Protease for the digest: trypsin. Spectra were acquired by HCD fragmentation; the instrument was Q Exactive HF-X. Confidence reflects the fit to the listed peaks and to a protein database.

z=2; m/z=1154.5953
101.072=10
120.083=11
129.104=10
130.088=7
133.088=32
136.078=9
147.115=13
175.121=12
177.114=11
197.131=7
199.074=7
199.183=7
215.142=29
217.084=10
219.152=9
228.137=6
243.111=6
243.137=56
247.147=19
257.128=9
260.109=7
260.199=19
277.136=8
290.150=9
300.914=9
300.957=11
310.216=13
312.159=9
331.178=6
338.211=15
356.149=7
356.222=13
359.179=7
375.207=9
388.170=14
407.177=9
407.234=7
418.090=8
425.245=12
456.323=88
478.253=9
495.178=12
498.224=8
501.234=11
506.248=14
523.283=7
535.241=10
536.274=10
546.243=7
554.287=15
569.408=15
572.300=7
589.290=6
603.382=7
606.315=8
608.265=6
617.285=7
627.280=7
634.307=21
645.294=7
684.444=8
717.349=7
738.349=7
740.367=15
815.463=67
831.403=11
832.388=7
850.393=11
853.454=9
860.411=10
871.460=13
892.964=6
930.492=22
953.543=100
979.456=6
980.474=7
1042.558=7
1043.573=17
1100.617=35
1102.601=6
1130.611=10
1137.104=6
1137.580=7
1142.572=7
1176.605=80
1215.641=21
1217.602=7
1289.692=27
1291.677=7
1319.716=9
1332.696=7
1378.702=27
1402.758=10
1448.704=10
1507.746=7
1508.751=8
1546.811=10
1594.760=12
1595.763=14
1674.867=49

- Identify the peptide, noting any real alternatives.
  1. VFMGAQPEEYIIDPDTELLK, secure

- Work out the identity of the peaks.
    101.072 imm(Q)
  120.083 imm(F)
  129.104 y1-H2O+
  130.088 y1-NH3+
  136.078 imm(Y)
  147.115 y1+
  219.152 a2+
  247.147 b2+
  257.128 int. GAQ
  260.109 int. MGA
  260.199 y2+
  338.211 int. ELL-H2O
  356.149 int. PEE
  356.222 int. ELL
  388.170 int. MGAQ
  407.177 int. FMGA
  478.253 a5+
  506.248 b5+
  603.382 y5+
  606.315 a6+
  617.285 b6-NH3+
  634.307 b6+
  815.463 y7+
  860.411 b8+
  892.964 y15-H2O++
  930.492 y8+
  1043.573 y9+
  1319.716 y11+
  1378.702 b12+
  1674.867 y14+

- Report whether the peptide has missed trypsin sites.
  Zero.

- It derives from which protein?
  N-acetylglucosamine-6-phosphate deacetylase (nagA, A0AB35G2M3, Leuconostoc gelidum), residues 136 to 155; the same sequence is also encoded elsewhere (other genes: 2).

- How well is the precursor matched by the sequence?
  The expected m/z is 1154.5745, making the error +18.0 ppm.